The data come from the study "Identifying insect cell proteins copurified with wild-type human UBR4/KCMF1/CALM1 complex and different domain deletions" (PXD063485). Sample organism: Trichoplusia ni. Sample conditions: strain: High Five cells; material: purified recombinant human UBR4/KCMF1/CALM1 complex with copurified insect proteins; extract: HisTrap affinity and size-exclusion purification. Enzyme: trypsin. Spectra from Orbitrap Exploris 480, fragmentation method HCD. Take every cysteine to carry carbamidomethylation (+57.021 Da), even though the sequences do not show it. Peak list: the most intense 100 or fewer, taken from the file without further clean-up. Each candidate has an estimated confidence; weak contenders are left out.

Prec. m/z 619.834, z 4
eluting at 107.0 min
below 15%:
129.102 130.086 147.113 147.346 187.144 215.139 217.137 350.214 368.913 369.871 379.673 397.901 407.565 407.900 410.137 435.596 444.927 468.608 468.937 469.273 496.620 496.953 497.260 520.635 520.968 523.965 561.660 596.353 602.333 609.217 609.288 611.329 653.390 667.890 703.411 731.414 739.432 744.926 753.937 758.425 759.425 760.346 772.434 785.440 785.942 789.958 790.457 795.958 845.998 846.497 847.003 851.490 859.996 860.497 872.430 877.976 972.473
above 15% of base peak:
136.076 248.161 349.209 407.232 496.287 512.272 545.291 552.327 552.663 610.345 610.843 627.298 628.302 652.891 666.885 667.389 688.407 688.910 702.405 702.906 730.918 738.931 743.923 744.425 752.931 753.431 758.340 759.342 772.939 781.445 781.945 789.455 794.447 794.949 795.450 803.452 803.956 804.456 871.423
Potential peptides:
1. [+43.0058]-AARTAWHRLLIATTLMDYTTK - outside chance
Measured neutral mass: 2475.307 Da
Assignments:
758.340 y6
702.405 b12^2
794.447 b14-H2O^2
743.923 b13-H2O^2
627.298 y5
794.949 b14-H2O^2 isotope
666.885 b11^2
744.425 b13-H2O^2 isotope
803.452 b14^2
702.906 b12^2 isotope
759.342 y6 isotope
871.423 y7
667.389 b11^2 isotope
512.272 y4
803.956 b14^2 isotope
610.843 b10^2 isotope
752.931 b13^2
610.345 b10^2
795.450 b14-H2O^2 2nd isotope
349.209 y3
753.431 b13^2 isotope
628.302 y5 isotope
136.076 Imm-Y
407.232 b10^3
248.161 y2
804.456 b14^2 2nd isotope
545.291 b9-NH3^2
187.144 int(TL-CO)
703.411 b12^2 2nd isotope
972.473 y8
859.996 b15^2
147.113 y1
860.497 b15^2 isotope
744.926 b13-H2O^2 2nd isotope
872.430 y7 isotope
795.958 b14-H2O^2 3rd isotope
667.890 b11^2 2nd isotope
129.102 y1-H2O
407.565 b10^3 isotope
760.346 y6 2nd isotope
407.900 b10^3 2nd isotope
468.608 b12^3
130.086 y1-NH3
497.260 b8^2
609.288 y5-H2O
379.673 y6^2
444.927 b11^3
410.137 int(MDY)
350.214 y3 isotope
753.937 b13^2 2nd isotope
215.139 int(TL)